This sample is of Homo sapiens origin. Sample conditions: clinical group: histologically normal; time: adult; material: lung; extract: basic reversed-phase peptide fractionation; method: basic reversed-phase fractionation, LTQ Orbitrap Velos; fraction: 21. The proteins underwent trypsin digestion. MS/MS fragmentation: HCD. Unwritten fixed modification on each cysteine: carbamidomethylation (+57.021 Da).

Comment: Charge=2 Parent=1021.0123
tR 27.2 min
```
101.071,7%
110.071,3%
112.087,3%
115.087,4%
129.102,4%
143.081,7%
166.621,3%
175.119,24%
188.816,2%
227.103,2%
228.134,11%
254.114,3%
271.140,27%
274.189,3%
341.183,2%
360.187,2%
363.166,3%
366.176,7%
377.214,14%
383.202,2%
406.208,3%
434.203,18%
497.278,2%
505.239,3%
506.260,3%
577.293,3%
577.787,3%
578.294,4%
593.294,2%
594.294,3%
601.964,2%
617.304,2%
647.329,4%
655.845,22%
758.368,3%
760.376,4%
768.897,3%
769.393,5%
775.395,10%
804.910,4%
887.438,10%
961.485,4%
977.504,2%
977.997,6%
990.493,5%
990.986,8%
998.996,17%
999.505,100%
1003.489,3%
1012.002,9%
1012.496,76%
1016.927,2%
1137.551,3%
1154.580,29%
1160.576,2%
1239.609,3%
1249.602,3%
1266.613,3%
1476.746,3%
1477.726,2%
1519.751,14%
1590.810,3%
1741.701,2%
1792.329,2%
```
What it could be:
  (carb)-VQYAPERPGPQPTAETTR	near certain
Chemical formula: C87H137N27O30
Monoisotopic mass: 2040.0025 Da
Mass error: +3.7 ppm
Cleavages seen: 11 of 17
Protein: Beta-arrestin-1 (ARRB1, P49407)
Protein positions: 171-188
Species: Homo sapiens
Precursor neutral mass: 2040.010 Da
Residues whose order the peaks leave open: P5-E6, P8-Q11, P12-T13
Peak annotations:
mz,ion
1012.50,parent-NH3++
1154.58,y11
271.14,b2
175.12,y1
655.85,y12++
434.20,b3
377.21,y3
1519.75,y14-NH3
775.40,y7
887.44,b7
1012.00,parent-H2O++
101.07,imm Q
143.08,b1
769.39,y14++ M+1
760.38,y14-NH3++
578.29,PGPQPT internal
115.09,a1
647.33,y12-NH3++
505.24,b4
768.90,y14++
363.17,QYA internal
1266.61,b11
406.21,a3
112.09,imm R-NH3
577.29,y5
506.26,y4
1249.60,b11-NH3
1137.55,y11-NH3
758.37,y7-NH3
254.11,b2-NH3
577.79,y11++
227.10,PE internal
360.19,y3-NH3
383.20,PER internal